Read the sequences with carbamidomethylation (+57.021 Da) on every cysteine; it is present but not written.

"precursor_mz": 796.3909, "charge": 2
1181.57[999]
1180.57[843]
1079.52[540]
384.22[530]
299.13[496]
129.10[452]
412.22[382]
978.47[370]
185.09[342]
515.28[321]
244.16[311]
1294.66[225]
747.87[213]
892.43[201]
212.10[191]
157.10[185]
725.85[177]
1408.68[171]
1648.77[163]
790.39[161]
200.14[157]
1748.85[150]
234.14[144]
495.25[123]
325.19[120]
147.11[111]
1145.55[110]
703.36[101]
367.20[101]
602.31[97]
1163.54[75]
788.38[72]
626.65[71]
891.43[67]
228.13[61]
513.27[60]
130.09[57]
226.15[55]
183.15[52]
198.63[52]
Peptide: SPNITTSTSTSPSSPK (prob. 0.99)
Formula: C65H110N18O28
Calculated mass: 1590.7737 Da
Precursor mass error: -4.0 ppm
Intensity explained: 79%
Protein match: Phospholipid metabolism enzyme regulator (SMACR_05517, A0A8S8ZYQ8)
Position in protein: 4-19
Peak labels: y1-18 = 129.10, y1-17 = 130.09, y1 = 147.11, a2 = 157.10, b2 = 185.09, int(NI-28) = 200.14, int(PN) = 212.10, y2-18 = 226.15, int(NI) = 228.13, y2 = 244.16, b3 = 299.13, int(PNI) = 325.19, a4 = 384.22, b4 = 412.22, b5-18 = 495.25, b5 = 513.27, y5 = 515.28, y6 = 602.31, y7 = 703.36, y8 = 790.39, y9 = 891.43, y10 = 978.47, y11 = 1079.52, y12-17 = 1163.54, y12 = 1180.57, y12+i = 1181.57

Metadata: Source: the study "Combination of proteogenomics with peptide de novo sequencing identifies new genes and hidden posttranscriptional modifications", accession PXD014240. The sample material stems from Sordaria macrospora. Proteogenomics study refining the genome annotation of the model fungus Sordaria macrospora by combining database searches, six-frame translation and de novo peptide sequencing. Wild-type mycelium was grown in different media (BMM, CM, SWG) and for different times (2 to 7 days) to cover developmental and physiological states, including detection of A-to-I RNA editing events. Conditions of this sample: strain: R19027 (wild type); genotype: wild type; genome: PRJNA391581; material: mycelium; time: 7 days; medium: BMM liquid medium; method: trypsin digestion, pH 8. The digestion used trypsin.